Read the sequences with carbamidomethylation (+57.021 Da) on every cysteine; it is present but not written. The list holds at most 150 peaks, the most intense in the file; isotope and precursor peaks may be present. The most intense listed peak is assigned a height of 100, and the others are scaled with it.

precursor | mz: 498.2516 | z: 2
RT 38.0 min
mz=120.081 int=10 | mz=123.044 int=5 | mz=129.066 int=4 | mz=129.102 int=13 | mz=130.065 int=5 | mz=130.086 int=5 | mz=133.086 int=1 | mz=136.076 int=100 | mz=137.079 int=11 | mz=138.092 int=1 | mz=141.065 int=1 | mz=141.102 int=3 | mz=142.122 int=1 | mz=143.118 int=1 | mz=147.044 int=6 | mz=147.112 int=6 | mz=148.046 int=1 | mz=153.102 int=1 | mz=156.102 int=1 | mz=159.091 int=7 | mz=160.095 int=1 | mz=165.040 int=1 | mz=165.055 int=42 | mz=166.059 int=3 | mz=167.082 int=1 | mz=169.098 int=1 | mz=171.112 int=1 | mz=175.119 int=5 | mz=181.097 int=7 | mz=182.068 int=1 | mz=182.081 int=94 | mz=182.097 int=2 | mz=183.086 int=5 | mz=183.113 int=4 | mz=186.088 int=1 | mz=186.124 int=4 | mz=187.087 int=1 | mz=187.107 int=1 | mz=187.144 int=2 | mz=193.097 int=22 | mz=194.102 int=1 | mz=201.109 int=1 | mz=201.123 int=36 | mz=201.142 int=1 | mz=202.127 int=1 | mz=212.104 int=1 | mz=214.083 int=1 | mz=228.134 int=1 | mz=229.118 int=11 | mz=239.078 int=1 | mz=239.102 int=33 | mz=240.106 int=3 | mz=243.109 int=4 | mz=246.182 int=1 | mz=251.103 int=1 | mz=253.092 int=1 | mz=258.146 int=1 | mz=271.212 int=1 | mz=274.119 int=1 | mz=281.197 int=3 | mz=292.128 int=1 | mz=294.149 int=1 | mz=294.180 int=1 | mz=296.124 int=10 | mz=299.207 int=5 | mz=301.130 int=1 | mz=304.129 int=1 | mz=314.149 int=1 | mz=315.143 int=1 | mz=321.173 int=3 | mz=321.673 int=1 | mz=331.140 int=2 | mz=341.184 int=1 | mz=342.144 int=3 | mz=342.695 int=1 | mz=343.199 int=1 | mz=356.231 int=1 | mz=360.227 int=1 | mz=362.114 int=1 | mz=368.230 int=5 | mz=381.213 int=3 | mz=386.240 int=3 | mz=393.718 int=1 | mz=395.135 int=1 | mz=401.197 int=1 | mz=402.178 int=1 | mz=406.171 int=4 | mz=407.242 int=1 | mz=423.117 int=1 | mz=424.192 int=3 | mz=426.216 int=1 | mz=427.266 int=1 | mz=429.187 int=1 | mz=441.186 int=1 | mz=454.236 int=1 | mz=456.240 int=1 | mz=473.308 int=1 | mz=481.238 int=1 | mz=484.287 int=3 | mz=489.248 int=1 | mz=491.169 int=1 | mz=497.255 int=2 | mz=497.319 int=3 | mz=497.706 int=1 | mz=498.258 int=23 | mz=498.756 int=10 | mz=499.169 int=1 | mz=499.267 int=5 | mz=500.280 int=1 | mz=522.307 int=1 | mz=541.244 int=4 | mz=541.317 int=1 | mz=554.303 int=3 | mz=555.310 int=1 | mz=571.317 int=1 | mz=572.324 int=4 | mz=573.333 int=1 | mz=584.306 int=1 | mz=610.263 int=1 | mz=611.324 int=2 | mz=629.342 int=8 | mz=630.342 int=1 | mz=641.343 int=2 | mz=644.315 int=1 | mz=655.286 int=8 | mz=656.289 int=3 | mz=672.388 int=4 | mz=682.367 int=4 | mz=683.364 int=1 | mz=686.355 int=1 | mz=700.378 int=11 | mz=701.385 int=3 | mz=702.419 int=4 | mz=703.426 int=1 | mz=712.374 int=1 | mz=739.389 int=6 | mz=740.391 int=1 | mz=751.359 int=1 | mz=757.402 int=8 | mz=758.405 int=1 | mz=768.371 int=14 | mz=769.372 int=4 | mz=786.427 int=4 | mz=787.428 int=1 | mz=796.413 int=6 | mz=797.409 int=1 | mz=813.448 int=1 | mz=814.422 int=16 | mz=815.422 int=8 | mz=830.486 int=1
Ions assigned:
* 182.081 = y1 +Y
* 239.102 = y2 +G
* 296.124 = y3 +G
* 610.263 = y6 +WGA
* 186.124 = b2 +KG
* 299.207 = b3 +L
* 386.240 = b4 +S
* 572.324 = b5 +W
* 629.342 = b6 +G
* 700.378 = b7 +A
* 757.402 = b8 +G
* 814.422 = b9 +G
* 169.098 = b2-NH3
* 281.197 = b3-H2O
* 368.230 = b4-H2O
* 611.324 = b6-H2O
* 682.367 = b7-H2O
* 739.389 = b8-H2O
* 796.413 = b9-H2O
* 271.212 = a3
* 672.388 = a7
* 786.427 = a9
* 489.248 = prec-H2O^2+
* 129.066 = internal GA
* 143.118 = internal GL-CO
* 171.112 = internal GL
* 183.113 = internal LS-H2O
* 186.088 = internal GAG
* 201.123 = internal LS
* 243.109 = internal GAGG
* 258.146 = internal GLS
* 274.119 = internal SW
* 315.143 = internal WGA
* 331.140 = internal SWG
* 402.178 = internal SWGA
* 136.076 = immonium Y
* 159.091 = immonium W
* 137.079 = immonium Y isotope
* 160.095 = immonium W isotope
* 183.086 = y1 isotope
* 202.127 = internal LS isotope
* 240.106 = y2 isotope
* 630.342 = b6 isotope
* 701.385 = b7 isotope
* 740.391 = b8-H2O isotope
* 758.405 = b8 isotope
* 787.428 = a9 isotope
* 797.409 = b9-H2O isotope
* 815.422 = b9 isotope
ID: KGLSWGAGGY
Reliability: very high
Alternative assignments: none found
Theoretical neutral mass: 994.4872 Da
Mass error: +1.4 ppm
Bonds covered: 8 of 9
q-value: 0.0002
Protein match: Galectin (GRIFIN, E1BEM8)
Protein positions: 135-144
Species: Bos taurus
Order not shown by the fragments: K1-G2

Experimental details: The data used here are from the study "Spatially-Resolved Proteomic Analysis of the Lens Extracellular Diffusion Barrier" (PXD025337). Sample origin: Bos taurus. The sample: material: lens cortex (laser capture microdissected). The enzyme used for digestion was trypsin. Setup: Q Exactive Plus, HCD.